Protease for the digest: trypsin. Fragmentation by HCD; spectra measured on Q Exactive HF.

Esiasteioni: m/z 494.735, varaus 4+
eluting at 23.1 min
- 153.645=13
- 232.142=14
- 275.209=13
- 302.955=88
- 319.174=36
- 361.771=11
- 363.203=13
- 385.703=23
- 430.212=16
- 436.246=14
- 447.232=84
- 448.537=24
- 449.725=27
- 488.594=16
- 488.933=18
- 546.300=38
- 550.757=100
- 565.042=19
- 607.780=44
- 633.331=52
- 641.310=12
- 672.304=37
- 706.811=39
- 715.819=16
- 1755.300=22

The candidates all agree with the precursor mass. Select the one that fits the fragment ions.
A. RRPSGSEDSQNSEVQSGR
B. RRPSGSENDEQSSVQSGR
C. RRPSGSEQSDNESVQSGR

C.

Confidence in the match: confident
Matched peaks: 232.142 -> y2 | 319.174 -> y3 | 385.703 -> b7(2+) | 430.212 -> y4-NH3 | 447.232 -> y4 | 448.537 -> b12(3+) | 449.725 -> b8(2+) | 546.300 -> y5 | 550.757 -> b10(2+) | 607.780 -> b11(2+) | 633.331 -> y6 | 672.304 -> b12(2+) | 706.811 -> b13-H2O(2+) | 715.819 -> b13(2+)